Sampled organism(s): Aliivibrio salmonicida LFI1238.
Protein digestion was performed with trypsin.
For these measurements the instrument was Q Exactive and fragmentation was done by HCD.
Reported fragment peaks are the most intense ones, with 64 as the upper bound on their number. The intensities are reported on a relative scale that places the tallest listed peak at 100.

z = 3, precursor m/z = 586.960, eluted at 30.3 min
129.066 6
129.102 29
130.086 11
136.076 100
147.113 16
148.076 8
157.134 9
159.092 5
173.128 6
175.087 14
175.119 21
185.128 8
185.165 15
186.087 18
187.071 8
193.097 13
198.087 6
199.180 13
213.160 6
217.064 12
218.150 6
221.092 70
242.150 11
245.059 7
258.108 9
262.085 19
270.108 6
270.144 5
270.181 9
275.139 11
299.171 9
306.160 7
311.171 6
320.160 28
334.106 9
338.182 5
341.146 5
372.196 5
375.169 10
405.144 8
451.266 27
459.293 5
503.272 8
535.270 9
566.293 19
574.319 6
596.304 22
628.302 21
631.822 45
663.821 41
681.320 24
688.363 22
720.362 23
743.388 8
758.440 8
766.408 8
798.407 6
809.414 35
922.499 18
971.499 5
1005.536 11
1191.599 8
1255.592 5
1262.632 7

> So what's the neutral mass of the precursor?
1757.858 Da. Working: subtract the proton mass 1.00728 from the m/z, then multiply by 3.

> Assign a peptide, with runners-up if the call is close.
{"YGVIAGEM(ox)IKDDLYR": "confident, 99%"}

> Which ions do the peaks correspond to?
136.076,immonium Y
221.092,b2+
631.822,y11-CH4SO++
663.821,y11++
809.414,y6+
320.160,b3+
451.266,y3+
681.320,y5+
720.362,y12++
596.304,y10-CH4SO++
688.363,y12-CH4SO++
628.302,y10++
175.119,y1+
566.293,y4+
922.499,y7+
185.165,internal VI-CO
193.097,a2+
242.150,internal IAG
1005.536,y8-CH4SO+
275.139,y4-NH3++
535.270,y8++
258.108,internal AGE
334.106,internal GEM(ox)
270.181,internal GVI
157.134,internal IA-CO
1191.599,y10-CH4SO+
503.272,y8-CH4SO++
185.128,internal IA
405.144,internal AGEM(ox)
766.408,y14-CH4SO++
187.071,internal GE
1262.632,y11-CH4SO+
129.066,internal AG
798.407,y14++
213.160,internal VI
338.182,y2+
1255.592,y10+

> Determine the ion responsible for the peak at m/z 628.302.
m/z 628.302 represents y10++, namely the last 10 residues (GEMIKDDLYR), charge 2+.

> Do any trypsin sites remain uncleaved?
Missed after K10; count 1.